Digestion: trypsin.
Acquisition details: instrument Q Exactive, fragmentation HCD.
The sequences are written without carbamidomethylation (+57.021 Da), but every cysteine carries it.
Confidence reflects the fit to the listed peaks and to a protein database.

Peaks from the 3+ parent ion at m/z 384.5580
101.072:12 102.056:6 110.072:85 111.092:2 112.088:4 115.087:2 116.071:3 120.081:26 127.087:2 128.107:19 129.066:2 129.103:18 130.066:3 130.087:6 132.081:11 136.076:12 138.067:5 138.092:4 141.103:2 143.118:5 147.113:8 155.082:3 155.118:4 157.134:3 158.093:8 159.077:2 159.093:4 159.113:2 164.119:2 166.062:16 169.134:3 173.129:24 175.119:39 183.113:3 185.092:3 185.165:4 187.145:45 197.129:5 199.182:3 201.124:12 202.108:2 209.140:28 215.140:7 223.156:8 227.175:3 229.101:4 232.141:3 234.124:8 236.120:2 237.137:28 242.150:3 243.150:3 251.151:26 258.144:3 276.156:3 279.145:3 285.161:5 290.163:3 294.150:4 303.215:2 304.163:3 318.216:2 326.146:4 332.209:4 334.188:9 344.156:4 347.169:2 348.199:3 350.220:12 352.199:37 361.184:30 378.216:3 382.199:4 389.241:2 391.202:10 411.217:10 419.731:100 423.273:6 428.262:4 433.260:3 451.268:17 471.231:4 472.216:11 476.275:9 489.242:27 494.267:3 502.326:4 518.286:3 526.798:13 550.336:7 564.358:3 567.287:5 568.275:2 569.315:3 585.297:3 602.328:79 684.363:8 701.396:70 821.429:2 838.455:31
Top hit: VTIHVLQGER - 99%
Modified residues: none; Formula: C50H86N16O15; Monoisotopic mass: 1150.6459 Da; Precursor error: +5.5 ppm; Backbone bonds with an ion: 9 of 9; Order taken from the database: none
Annotated peaks: 419.731 (y7++), 110.072 (Imm-H), 602.328 (y5), 701.396 (y6), 187.145 (internal TI-CO), 175.119 (y1), 352.199 (internal TIH), 838.455 (y7), 361.184 (y3), 209.140 (internal HV-CO), 237.137 (internal HV), 489.242 (y4), 251.151 (internal IH), 173.129 (a2), 451.268 (b4), 526.798 (y9++), 101.072 (Imm-Q), 201.124 (b2), 350.220 (internal IHV), 472.216 (y4-NH3), 411.217 (y7-NH3++), 476.275 (y8++), 334.188 (internal TIH-H2O), 223.156 (internal IH-CO), 684.363 (y6-NH3), 158.093 (y1-NH3), 215.140 (internal TI), 550.336 (b5), 102.056 (Imm-E), 423.273 (a4), 197.129 (internal TI-H2O), 471.231 (y4-H2O), 344.156 (y3-NH3), 112.088 (Imm-R-NH3), 518.286 (y9-NH3++), 433.260 (b4-H2O), 585.297 (y5-NH3), 183.113 (b2-H2O), 242.150 (internal LQ), 304.163 (y2), 821.429 (y7-NH3), 236.120 (y4-H2O++)